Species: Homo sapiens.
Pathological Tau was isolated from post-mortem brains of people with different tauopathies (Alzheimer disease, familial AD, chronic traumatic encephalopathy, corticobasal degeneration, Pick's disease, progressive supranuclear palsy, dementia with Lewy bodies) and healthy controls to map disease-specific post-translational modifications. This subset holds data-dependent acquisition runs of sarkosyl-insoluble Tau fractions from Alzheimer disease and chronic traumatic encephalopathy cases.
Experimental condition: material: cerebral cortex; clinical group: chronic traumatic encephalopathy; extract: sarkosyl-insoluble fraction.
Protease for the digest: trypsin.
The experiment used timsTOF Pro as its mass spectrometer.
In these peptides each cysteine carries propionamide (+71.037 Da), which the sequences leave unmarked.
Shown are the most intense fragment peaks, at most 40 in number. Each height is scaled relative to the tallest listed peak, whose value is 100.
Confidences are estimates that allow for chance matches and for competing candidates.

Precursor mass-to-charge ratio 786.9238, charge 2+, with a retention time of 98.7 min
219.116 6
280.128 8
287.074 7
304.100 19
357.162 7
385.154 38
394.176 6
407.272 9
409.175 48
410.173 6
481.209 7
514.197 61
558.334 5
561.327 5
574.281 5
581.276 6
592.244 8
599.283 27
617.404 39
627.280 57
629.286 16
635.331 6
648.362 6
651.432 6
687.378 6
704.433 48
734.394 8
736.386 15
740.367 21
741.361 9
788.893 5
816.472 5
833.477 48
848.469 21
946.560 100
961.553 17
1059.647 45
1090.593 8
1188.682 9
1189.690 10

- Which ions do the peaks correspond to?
  617.404  y5
704.433  y6 +S
833.477  y7 +E
946.560  y8 +I
1059.647  y9 +I
1188.682  y10 +E
385.154  b3 +(-17.03)-QVC
514.197  b4 +E
627.280  b5 +I
740.367  b6 +I
357.162  a3
599.283  a5
1189.690  y10 M+1

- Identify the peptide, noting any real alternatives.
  {"(-17.03)-QVCEIIESPLFLK": 0.99}

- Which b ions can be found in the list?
  b3, b4, b5 and b6.

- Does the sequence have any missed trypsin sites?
  Missed sites: 0.

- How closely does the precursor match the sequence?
  Theory gives m/z 786.9207; the error is then +3.9 ppm.

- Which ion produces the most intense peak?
  The peak at m/z 946.560 belongs to y8, i.e. the last 8 residues (IESPLFLK), charge 1+.